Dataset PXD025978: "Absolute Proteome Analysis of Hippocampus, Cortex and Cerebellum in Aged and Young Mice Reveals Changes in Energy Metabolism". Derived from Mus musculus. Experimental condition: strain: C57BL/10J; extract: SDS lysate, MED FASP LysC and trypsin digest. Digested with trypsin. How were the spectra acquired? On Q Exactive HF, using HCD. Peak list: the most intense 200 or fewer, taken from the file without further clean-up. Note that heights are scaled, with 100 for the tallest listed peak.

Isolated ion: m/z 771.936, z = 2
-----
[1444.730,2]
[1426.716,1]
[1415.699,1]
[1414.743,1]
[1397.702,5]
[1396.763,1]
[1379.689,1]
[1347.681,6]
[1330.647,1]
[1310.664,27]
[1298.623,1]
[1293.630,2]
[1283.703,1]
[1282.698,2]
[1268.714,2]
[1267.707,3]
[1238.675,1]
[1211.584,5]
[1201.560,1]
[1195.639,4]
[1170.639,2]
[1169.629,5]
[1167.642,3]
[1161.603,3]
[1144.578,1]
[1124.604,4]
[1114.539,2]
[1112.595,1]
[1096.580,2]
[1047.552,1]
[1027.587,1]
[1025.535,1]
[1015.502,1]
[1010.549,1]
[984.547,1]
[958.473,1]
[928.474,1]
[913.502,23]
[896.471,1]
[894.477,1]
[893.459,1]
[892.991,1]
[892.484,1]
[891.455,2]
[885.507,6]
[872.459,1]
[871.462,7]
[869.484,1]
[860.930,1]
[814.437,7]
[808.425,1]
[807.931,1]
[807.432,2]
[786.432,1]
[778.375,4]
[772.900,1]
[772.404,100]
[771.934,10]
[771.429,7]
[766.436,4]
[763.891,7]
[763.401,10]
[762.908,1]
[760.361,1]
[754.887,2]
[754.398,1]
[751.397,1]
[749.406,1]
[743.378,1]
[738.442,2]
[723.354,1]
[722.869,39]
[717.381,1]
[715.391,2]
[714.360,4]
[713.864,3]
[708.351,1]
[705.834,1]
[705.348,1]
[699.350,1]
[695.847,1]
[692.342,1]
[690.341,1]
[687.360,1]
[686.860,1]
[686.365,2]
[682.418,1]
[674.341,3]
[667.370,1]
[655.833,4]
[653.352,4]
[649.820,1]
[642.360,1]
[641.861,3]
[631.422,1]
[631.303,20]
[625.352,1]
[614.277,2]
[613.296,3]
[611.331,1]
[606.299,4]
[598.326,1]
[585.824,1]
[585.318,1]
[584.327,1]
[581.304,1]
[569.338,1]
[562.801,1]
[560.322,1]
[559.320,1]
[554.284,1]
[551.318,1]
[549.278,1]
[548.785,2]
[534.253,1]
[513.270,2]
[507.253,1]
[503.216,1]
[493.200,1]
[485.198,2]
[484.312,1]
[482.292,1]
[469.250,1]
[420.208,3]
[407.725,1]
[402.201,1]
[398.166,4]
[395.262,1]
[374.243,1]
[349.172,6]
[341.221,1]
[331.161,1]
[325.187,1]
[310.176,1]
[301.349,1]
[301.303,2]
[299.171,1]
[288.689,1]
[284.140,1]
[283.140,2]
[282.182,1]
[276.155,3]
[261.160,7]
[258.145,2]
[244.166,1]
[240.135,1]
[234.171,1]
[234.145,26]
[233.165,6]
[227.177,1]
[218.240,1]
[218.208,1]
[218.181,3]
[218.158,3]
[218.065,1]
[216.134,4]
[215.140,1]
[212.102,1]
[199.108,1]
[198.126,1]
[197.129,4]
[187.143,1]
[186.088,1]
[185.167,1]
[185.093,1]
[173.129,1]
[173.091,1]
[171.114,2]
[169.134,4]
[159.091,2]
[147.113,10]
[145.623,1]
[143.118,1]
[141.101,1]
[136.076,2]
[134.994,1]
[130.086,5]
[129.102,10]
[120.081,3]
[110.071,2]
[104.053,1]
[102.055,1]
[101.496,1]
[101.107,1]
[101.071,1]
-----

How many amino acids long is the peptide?
It contains 13 residues.

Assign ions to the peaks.
771.93 (prec++), 129.10 (y1-H2O+), 147.11 (y1+), 261.16 (b2+), 871.46 (y7+), 233.17 (a2+), 130.09 (y1-NH3+), 1169.63 (y10+), 1267.71 (b11+), 120.08 (imm(F)), 641.86 (y11++), 276.16 (y2+), 715.39 (y12++), 258.15 (y2-H2O+), 1282.70 (y11+), 1170.64 (y10+ M+1), 1268.71 (b11+ M+1), 984.55 (y8+), 585.32 (y10++), 102.06 (imm(E)), 559.32 (b5+), 234.17 (a2+ M+1), 1396.76 (b12+), 872.46 (y7+ M+1), 1283.70 (y11+ M+1), 101.07 (imm(Q)), 642.36 (y11++ M+1), 585.82 (y10++ M+1), 1112.60 (y9+), 560.32 (b5+ M+1), 101.11 (imm(K)), 374.24 (b3+), 625.35 (b11-H2O++)

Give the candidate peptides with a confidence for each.
LFIGQIPRNLDEK
Chance of being right: 99%
Probable second peptide in the scan: VPWNRLFPNADSK, charge 2, m/z 772.40; its peaks: 197.13 (b2+), 234.15 (y2+), 349.17 (y3+), 420.21 (y4+), 534.25 (y5+), 631.30 (y6+), 653.35 (b5+), 766.44 (b6+), 778.38 (y7+), 891.46 (y8+), 913.50 (b7+), 1010.55 (b8+), 1047.55 (y9+), 1124.60 (b9+), 1161.60 (y10+), 1195.64 (b10+), 1310.66 (b11+), 1347.68 (y11+), 1397.70 (b12+), 1444.73 (y12+)